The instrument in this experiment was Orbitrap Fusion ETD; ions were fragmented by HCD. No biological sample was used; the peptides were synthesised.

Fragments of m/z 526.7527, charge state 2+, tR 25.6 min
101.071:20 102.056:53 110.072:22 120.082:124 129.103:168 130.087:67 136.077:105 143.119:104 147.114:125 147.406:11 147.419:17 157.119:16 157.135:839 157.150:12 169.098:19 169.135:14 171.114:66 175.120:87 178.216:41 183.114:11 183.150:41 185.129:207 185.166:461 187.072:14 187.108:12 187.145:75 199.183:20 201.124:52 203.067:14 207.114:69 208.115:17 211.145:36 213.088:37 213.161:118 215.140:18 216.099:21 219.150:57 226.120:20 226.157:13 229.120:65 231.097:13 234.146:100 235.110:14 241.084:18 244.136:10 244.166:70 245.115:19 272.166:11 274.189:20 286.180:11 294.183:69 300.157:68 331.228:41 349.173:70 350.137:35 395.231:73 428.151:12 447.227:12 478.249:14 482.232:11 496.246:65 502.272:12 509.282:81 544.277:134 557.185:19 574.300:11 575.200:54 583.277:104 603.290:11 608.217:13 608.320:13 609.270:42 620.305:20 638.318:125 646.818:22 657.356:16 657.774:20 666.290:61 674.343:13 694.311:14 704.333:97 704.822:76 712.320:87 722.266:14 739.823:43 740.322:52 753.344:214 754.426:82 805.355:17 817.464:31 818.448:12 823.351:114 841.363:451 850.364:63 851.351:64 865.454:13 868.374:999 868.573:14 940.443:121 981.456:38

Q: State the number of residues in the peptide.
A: It contains 9 residues.

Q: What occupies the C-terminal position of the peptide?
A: Lysine [K].

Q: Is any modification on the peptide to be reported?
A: No, nothing to report.

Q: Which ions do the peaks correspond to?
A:
y1 +K: 147.114
y2 +F: 294.183
y3 +T: 395.231
y5 +EN: 638.318
y6 +D: 753.344
y7 +D: 868.374
y8 +L: 981.456
b2 +AL: 185.129
b3 +D: 300.157
y1-H2O: 129.103
y1-NH3: 130.087
y5-H2O: 620.305
y7-H2O: 850.364
y7-NH3: 851.351
y8-H2O^2+: 482.232
a2: 157.135
internal LD-CO: 201.124
internal NT: 216.099
internal LD: 229.120
immonium E: 102.056
immonium F: 120.082

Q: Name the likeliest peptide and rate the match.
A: ALDDENTFK [99%]

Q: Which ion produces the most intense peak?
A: The ion at m/z 868.374 is y7, corresponding to the last 7 residues (DDENTFK), charge 1+.

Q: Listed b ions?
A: b2 and b3.

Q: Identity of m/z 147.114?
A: m/z 147.114 corresponds to y1, i.e. the last residue (K), charge 1+.